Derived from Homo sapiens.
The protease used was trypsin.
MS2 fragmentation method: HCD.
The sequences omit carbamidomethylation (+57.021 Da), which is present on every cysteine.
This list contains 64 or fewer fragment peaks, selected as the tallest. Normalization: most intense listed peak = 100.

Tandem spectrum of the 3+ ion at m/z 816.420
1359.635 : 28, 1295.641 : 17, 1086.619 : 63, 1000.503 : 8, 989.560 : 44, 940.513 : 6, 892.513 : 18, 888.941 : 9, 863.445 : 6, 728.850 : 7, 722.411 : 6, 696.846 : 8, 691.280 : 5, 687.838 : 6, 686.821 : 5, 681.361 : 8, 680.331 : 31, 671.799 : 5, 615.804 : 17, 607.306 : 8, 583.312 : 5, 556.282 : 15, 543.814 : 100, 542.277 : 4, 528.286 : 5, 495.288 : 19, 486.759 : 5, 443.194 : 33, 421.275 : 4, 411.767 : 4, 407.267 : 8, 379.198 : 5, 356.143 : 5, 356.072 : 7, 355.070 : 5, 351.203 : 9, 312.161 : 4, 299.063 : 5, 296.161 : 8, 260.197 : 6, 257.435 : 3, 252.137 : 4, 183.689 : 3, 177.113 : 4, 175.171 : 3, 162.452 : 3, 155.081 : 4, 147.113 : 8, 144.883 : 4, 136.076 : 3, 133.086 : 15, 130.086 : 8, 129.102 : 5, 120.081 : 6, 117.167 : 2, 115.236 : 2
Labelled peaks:
y(1) +K: 147.113
y(2) +L: 260.197
y(3) +F: 407.267
y(6) +SLD: 722.411
y(8) +GL: 892.513
y(9) +P: 989.560
y(9) 2+: 495.288
y(10) +P: 1086.619
y(10) 2+: 543.814
y(16) 2+: 888.941
b(16) 2+: 863.445
y(1)-H2O: 129.102
y(1)-NH3: 130.086
b(3)-H2O: 296.161
int PG: 155.081
int PPG: 252.137
int EEP: 356.143
int PGLSLD: 583.312
imm F: 120.081
Likeliest peptide: Q[Deamidated]ALMLLHGHTEEPPGLSLDFLK
Match confidence: low
Lower-ranked matches: QALMLLHGHTEEPPGLSLDFLK as its M+1 isotope (very low)
Organism: Homo sapiens
Neutral mass: 2446.238 Da